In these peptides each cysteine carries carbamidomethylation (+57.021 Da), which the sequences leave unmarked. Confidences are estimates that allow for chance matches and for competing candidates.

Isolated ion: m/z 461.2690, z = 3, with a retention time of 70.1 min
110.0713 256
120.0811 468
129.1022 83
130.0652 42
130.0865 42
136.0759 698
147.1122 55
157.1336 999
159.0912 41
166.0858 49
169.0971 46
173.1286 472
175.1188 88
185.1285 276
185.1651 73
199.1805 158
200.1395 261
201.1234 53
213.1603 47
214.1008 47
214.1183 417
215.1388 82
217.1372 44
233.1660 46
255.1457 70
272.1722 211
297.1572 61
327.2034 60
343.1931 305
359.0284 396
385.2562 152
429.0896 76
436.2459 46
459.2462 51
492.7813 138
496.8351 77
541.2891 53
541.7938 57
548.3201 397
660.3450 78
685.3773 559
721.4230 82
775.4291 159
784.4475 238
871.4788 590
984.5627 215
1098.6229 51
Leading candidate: ALVNLSVHYLPR
Match confidence: confident
Also possible: none close
Mods: none | Error: -1.9 ppm | Bonds covered: 9 of 11 | Order taken from the database: A1-L2, V3-N4
Annotated peaks: imm H at 110.0713 | imm Y at 136.0759 | a(2)+ at 157.1336 | int LS-CO at 173.1286 | y(1)+ at 175.1188 | b(2)+ at 185.1285 | int LV-CO at 185.1651 | int LS at 201.1234 | int LV at 213.1603 | int VN at 214.1183 | y(2)-NH3+ at 255.1457 | y(2)+ at 272.1722 | int LVN at 327.2034 | y(5)++ at 343.1931 | y(3)+ at 385.2562 | y(7)++ at 436.2459 | y(8)++ at 492.7813 | y(9)-NH3++ at 541.2891 | y(9)-NH3++ isotope at 541.7938 | y(4)+ at 548.3201 | y(5)+ at 685.3773 | y(6)+ at 784.4475 | y(7)+ at 871.4788 | y(8)+ at 984.5627

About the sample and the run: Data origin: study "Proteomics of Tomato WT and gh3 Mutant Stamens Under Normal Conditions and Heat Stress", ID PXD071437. The biological source of the sample is Solanum lycopersicum. The sample: strain: Micro-Tom; material: stamens from 10 mm floral buds. Digest: trypsin. Instrument for these spectra: Q Exactive.